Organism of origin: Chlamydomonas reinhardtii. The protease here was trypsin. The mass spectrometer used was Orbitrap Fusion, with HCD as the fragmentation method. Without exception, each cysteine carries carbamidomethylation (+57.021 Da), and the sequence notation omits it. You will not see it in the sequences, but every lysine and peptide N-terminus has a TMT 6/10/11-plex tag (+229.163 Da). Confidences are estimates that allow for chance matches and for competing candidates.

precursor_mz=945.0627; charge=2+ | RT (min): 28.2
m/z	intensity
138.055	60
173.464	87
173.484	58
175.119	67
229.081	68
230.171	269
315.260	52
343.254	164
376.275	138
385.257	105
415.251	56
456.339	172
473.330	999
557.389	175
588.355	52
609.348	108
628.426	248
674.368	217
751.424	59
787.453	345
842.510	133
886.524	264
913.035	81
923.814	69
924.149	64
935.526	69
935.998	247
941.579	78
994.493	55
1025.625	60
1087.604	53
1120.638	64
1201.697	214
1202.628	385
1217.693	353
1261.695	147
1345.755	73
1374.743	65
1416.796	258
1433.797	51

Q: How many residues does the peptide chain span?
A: It has 13 residues.

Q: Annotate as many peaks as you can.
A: y1 (376.275); y2 (473.330); y3 (588.355); y4 (751.424); y6 (935.526); y9 (1261.695); y11 (1433.797); b1 (343.254); b2 (456.339); b3 (557.389); b4 (628.426); b8 (1025.625); b11 (1416.796); a1 (315.260); tag ion (230.171)

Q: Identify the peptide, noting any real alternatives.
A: LITAPQTALYDPK (very high, 99%)

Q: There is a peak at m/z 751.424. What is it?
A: m/z 751.424 = y4; the last 4 residues (YDPK), charge 1+.

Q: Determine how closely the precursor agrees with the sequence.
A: That is an error of +1.7 ppm, since the calculated m/z is 945.0610.

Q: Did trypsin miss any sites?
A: It has none.